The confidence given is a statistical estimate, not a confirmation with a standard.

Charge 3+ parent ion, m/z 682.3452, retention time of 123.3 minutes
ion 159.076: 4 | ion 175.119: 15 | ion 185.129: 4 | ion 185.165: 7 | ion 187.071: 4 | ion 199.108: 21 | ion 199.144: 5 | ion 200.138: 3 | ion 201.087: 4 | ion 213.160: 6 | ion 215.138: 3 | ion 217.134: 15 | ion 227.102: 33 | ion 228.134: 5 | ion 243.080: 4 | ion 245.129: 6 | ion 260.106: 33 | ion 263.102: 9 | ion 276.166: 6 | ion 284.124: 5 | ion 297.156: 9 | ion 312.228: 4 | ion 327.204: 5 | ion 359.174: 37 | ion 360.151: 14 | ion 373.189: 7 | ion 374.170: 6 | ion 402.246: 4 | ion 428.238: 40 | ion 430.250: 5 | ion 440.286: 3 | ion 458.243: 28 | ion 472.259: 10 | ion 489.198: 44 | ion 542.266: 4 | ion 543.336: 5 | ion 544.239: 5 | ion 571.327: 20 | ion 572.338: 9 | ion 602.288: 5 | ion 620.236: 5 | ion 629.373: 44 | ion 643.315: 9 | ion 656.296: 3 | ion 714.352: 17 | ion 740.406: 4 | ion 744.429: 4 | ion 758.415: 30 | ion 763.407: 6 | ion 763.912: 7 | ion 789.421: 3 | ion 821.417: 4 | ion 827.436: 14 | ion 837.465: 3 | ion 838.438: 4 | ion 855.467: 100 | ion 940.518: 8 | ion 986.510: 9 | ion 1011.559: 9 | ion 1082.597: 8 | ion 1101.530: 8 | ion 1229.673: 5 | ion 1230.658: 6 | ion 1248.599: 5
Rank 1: MQVVIPEFDMPEGGLNIR
Conf.: 99%
Modifications: none | Precursor error: +0.8 ppm | Share of listed intensity explained: 74% | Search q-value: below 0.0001
Annotated peaks: 159.076 (int EG-CO), 175.119 (y1), 185.165 (int VI-CO), 187.071 (int EG), 199.108 (int PE-CO), 199.144 (int VV), 200.138 (int QV-CO), 213.160 (int VI), 227.102 (int PE), 228.134 (int QV), 243.080 (b2-NH3), 260.106 (b2), 263.102 (int FD), 284.124 (int PEG), 312.228 (int VVI), 327.204 (int QVV), 359.174 (b3), 374.170 (int PEF), 402.246 (y3), 428.238 (y8^2), 430.250 (a4), 440.286 (int QVVI), 458.243 (b4), 489.198 (int PEFD), 542.266 (y10-H2O^2), 543.336 (a5), 571.327 (b5), 620.236 (int PEFDM), 629.373 (y6), 740.406 (y7-H2O), 758.415 (y7), 837.465 (y8-H2O), 838.438 (y8-NH3), 855.467 (y8), 986.510 (y9), 1101.530 (y10), 1248.599 (y11)

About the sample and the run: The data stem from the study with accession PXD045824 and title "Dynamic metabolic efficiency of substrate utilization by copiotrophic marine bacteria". Organisms in this study: Alteromonas macleodii and Ruegeria pomeroyi DSS-3. Digestion was done with trypsin. The instrument in this experiment was Orbitrap Fusion.